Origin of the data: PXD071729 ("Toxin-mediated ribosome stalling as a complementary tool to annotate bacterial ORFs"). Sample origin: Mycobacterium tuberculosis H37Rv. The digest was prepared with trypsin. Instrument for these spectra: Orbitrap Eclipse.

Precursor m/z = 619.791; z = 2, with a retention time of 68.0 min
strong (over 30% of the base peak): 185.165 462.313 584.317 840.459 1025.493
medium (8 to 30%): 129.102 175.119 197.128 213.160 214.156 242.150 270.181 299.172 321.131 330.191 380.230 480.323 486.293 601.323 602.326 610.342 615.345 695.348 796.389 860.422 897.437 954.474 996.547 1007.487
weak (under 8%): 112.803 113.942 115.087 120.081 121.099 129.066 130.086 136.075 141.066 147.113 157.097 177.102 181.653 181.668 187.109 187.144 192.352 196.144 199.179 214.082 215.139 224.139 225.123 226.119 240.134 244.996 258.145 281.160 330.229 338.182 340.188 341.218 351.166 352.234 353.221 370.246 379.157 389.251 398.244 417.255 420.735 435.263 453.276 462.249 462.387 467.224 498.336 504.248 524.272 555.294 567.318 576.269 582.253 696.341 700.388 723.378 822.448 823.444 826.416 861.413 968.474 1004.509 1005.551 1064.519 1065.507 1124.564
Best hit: SSGFC[Carbamidomethyl]VDPIEK
Estimated probability: 90%
Molecular formula: C53H83N13O19S | Calculated mass: 1237.5649 Da | Share of listed intensity explained: 11% | Bonds covered: 8 of 10 | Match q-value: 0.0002 | Protein match: Probable pyruvate formate lyase activating protein PflA (Formate acetyltransferase activating enzyme) ([pyruvate formate-lyase] activating enzyme) (pflA, P95188) | Protein positions: 57-67 | Protein's organism: Mycobacterium tuberculosis
Annotation: 120.081 (imm F), 129.102 (y1-H2O), 130.086 (y1-NH3), 147.113 (y1), 214.082 (b3-H2O), 258.145 (y2-H2O), 351.166 (a4), 379.157 (b4), 486.293 (y4), 504.248 (y8^2), 576.269 (y10^2), 601.323 (y5), 700.388 (y6), 860.422 (y7), 1007.487 (y8), 1064.519 (y9)
Likely interfering peptide: LVGATTLDEYR [z=2] - 175.119 (y1), 213.160 (b2), 270.181 (b3), 338.182 (y2), 341.218 (b4), 467.224 (y3), 582.253 (y4), 796.389 (y6), 897.437 (y7), 968.474 (y8), 1025.493 (y9), 1124.564 (y10)